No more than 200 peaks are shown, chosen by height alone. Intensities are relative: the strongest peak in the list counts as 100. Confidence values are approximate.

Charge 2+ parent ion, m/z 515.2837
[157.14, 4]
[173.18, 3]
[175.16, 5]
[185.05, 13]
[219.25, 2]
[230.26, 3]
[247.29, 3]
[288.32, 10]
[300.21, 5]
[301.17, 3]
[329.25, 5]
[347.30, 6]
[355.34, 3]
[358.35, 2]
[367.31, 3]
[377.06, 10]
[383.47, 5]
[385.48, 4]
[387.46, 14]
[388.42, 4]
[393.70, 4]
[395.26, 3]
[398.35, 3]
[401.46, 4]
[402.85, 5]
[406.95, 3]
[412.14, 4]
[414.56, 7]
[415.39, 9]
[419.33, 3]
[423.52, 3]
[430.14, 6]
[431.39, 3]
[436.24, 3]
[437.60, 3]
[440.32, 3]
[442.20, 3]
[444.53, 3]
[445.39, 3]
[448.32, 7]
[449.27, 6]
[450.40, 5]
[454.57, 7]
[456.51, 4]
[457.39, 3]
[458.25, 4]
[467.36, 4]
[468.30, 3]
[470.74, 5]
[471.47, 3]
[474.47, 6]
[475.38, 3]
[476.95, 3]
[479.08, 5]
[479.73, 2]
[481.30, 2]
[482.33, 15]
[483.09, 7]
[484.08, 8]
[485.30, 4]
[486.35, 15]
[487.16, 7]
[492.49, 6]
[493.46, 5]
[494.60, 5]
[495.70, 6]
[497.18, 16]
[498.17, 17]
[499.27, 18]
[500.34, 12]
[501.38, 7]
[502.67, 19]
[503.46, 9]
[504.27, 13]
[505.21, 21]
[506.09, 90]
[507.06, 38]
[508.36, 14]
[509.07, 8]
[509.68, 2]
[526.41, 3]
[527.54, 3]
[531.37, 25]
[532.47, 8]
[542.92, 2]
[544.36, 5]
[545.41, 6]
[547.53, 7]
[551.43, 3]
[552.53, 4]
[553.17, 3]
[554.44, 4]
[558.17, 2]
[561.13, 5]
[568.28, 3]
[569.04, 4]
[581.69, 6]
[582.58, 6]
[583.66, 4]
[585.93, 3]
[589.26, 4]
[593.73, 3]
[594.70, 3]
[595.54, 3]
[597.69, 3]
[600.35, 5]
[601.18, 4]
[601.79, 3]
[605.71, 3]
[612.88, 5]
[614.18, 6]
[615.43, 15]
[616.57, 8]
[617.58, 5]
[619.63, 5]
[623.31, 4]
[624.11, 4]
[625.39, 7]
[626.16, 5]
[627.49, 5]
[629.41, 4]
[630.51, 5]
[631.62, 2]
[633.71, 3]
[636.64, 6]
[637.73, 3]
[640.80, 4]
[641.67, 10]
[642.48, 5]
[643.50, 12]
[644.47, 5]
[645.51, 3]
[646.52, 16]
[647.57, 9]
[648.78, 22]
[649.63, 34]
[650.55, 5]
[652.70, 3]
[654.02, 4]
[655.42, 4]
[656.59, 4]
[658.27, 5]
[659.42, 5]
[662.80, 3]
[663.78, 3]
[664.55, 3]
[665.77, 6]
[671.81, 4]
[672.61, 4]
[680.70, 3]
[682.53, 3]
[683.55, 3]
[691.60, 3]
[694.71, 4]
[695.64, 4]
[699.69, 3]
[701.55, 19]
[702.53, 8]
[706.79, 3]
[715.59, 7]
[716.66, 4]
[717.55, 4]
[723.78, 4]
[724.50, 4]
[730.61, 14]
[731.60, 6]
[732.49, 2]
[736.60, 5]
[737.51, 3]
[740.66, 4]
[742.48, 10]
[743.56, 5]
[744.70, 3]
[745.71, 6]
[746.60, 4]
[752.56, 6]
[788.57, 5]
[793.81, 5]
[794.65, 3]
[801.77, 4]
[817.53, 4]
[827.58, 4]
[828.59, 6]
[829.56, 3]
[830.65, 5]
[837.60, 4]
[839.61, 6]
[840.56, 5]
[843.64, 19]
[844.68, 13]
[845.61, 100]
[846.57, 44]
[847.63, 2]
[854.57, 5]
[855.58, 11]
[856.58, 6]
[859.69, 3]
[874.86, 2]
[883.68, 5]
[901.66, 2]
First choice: AIDDEVVLR
Estimated confidence: very high, 99%
PTMs: none
Formula: C44H76N12O16
Calculated monoisotopic mass: 1028.5502 Da
Precursor error: +2.5 ppm
Backbone bonds with an ion: 7 of 8
Measured neutral mass: 1028.553 Da
Order not shown by the fragments: A1-I2
What each peak is:
- 288.32: y2
- 387.46: y3
- 486.35: y4
- 615.43: y5
- 730.61: y6
- 845.61: y7
- 185.05: b2
- 415.39: b4
- 544.36: b5
- 643.50: b6
- 742.48: b7
- 855.58: b8
- 506.09: p-H2O 2+
- 388.42: y3 isotope
- 487.16: y4 isotope
- 644.47: b6 isotope
- 731.60: y6 isotope
- 743.56: b7 isotope
- 846.57: y7 isotope
- 856.58: b8 isotope

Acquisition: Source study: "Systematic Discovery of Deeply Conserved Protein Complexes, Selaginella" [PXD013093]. The analysed material came from Selaginella moellendorffii. Sample details: run type: fraction series; material: green tissue; extract: native protein extract, size exclusion chromatography; fraction: SEC fraction 05. Protease used: trypsin. Note that the instrument was Orbitrap Fusion Lumos. The fragment scans are low resolution (about ±0.5 m/z).